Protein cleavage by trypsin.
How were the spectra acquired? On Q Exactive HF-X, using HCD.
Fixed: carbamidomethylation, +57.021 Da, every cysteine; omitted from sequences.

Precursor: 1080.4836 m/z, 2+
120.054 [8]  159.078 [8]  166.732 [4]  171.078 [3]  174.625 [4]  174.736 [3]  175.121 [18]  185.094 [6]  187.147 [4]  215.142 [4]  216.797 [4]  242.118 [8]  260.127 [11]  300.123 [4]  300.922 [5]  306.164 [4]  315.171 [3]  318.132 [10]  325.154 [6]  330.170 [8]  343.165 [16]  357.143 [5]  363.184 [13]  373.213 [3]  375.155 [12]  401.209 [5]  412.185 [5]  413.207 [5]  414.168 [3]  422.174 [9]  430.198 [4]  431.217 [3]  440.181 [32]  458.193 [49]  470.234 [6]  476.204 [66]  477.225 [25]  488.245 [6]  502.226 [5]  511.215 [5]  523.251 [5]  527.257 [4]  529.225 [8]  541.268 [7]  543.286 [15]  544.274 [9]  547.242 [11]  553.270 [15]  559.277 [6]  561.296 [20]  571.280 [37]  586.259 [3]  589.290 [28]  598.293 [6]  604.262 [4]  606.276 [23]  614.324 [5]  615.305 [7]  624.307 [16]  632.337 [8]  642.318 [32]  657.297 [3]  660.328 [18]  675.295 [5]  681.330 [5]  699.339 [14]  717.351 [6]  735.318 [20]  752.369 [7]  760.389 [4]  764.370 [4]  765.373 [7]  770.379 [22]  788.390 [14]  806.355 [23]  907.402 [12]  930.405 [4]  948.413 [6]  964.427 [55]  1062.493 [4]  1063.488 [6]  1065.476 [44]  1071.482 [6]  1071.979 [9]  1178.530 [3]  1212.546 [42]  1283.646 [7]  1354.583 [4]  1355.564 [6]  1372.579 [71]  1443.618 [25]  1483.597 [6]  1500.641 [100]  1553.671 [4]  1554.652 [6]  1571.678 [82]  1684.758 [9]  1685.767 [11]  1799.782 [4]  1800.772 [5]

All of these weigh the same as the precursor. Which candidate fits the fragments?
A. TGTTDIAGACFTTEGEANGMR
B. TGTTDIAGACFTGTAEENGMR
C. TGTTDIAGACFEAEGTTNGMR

Select B (TGTTDIAGACFTGTAEENGMR). In terms of matched b and y ions, the counts are 21 for A, 25 for B and 20 for C.

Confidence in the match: 0.99
Fragment matches: y1 175.121, y2 306.164, y3 363.184, y4 477.225, y5 606.276, y6 735.318, y7 806.355, y8 907.402, y9 964.427, y10 1065.476, y11 1212.546, y12 1372.579, y13 1443.618, y14 1500.641, y15 1571.678, y16 1684.758, y17 1799.782, b2 159.078, b3 260.127, b5 476.204, b6 589.290, b7 660.328, b8 717.351, b9 788.390, b10 948.413, y12-17 1355.564, y15-18 1553.671, y15-17 1554.652, b3-18 242.118, b4-18 343.165, b5-18 458.193, b6-18 571.280, b7-18 642.318, b8-18 699.339, b9-18 770.379, b10-18 930.405, b12-18 1178.530, a6 561.296, a7 632.337, a9 760.389, prec-18^2+ 1071.482, prec-17^2+ 1071.979, int(TTD-18) 300.123, int(TTD) 318.132, int(TDI) 330.170, int(GTTD) 375.155, int(TDIA) 401.209, int(TTDI) 431.217, y16 isotope 1685.767, y17 isotope 1800.772